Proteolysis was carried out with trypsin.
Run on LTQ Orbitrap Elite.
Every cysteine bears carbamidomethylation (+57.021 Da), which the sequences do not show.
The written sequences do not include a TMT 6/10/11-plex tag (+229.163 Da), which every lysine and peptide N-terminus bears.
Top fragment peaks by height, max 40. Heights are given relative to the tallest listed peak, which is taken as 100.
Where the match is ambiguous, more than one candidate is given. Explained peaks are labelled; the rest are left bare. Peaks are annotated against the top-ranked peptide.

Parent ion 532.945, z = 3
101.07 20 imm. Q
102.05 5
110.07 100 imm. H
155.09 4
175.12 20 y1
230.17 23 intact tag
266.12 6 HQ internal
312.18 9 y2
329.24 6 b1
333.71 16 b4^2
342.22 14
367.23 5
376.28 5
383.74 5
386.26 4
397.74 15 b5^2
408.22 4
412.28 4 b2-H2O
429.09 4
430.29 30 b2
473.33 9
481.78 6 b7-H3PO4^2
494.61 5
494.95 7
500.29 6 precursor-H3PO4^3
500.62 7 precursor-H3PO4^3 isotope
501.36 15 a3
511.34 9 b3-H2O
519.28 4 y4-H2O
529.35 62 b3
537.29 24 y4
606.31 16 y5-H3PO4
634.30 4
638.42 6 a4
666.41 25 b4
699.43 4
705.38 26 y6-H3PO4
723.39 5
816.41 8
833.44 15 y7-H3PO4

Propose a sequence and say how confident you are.
VTVHQVS[Phospho]PQHR 99%

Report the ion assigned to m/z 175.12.
The ion observed at m/z 175.12 is y1. It represents the last residue (R), charge 1+.

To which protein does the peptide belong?
Regulator of microtubule dynamics protein 2 (Rmdn2, Q498D5), residues 115 to 125.